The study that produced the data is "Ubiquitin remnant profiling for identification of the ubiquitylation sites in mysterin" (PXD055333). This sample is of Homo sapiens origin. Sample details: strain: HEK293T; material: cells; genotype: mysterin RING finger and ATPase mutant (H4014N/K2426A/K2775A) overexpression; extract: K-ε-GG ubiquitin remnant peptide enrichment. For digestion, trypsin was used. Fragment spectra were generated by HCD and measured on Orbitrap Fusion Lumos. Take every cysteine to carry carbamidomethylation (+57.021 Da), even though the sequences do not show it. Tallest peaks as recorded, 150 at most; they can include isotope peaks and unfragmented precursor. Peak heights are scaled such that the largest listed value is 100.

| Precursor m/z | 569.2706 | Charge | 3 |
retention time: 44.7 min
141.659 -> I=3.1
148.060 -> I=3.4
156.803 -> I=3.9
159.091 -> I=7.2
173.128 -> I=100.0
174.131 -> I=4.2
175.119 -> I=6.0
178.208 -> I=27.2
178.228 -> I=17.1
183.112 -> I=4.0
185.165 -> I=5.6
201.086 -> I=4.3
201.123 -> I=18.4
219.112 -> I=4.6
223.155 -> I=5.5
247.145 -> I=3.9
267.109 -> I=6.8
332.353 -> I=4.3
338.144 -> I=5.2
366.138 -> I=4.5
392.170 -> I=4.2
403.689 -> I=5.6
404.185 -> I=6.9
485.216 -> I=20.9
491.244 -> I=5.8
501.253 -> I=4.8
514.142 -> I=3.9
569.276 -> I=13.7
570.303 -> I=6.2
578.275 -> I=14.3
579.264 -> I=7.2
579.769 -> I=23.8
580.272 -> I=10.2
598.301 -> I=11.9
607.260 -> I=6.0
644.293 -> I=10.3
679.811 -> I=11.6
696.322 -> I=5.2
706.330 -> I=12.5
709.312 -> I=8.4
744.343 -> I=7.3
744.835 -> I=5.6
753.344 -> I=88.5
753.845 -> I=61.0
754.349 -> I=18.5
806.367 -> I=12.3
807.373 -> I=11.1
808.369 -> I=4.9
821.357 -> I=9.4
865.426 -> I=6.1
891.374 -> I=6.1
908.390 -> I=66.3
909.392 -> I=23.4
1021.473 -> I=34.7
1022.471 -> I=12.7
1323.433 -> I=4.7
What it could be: {"TVFAEHISDECK[+114.0429]R": "firm, 99%"}
PTMs: a diglycine remnant of ubiquitin on K12; Elemental formula: C71H112N22O25S; Monoisotopic mass: 1704.7890 Da; Share of listed intensity explained: 71%; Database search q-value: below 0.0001; Residues whose order the peaks leave open: T1-V2, E10-K12
Assignments:
  173.13 a2
  174.13 a2 M+1
  175.12 y1
  183.11 b2-H2O
  201.09 AE internal
  201.12 b2
  219.11 FA internal
  247.15 VF internal
  267.11 EH internal
  338.14 AEH internal
  485.22 FAEH internal
  579.77 y8++
  580.27 y8++ M+1
  644.29 y9++
  679.81 y10++
  706.33 y4
  744.34 y11-H2O++
  744.84 y11-NH3++
  753.34 y11++
  753.85 y11++ M+1
  754.35 y11++ M+2
  821.36 y5
  908.39 y6
  909.39 y6 M+1
  1021.47 y7
  1022.47 y7 M+1